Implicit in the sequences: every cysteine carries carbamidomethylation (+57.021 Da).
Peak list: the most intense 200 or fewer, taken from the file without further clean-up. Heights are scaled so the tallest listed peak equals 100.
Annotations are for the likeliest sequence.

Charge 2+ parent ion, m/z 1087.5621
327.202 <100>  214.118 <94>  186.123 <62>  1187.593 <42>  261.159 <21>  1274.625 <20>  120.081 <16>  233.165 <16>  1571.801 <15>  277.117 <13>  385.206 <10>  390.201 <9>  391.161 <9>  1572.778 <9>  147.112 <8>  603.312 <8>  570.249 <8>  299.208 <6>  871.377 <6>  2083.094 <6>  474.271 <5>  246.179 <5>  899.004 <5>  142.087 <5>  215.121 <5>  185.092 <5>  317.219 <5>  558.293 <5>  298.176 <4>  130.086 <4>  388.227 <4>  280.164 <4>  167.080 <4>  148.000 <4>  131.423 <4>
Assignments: y(1) 147.112, y(2) 246.179, y(3) 317.219, y(13) 1187.593, y(14) 1274.625, y(17) 1571.801, b(2) 214.118, b(3) 327.202, b(4) 474.271, b(5) 603.312, y(1)-NH3 130.086, a(2) 186.123, a(3) 299.208, int. PS-H2O 167.080, int. PS 185.092, int. LF-CO 233.165, int. LF 261.159, int. FE 277.117, int. PSL-H2O 280.164, int. PSL 298.176, int. PSLS 385.206, int. LFE 390.201, Imm-F 120.081, b(2) 13C 215.121
Leading candidate: NVLFEPSLSPGGGATEMAVAVK - 90%
Mods: none
Precursor error: +0.3 ppm
Intensity explained: 88%
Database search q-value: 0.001
Order not fixed by the main ion series: N1-V2, P6-L8, P10-V19

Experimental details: Origin (species): Saccharomycopsis capsularis. The study asks whether the conserved tRNA-Leu(CAG) gene in Saccharomycopsis yeasts causes CUG codons to be read as leucine as well as serine, especially during meiosis and sporulation. This dataset holds label-free proteomics of sporulating Saccharomycopsis capsularis CBS5638 cultures, processed either as column-fractionated peptides or as whole cell lysates. The aim is to detect which amino acid is found at CUG codon sites. Digest: trypsin. Instrument for these spectra: Q Exactive. Fragment m/z values are singly charged equivalents where a charge could be assigned, and as recorded otherwise.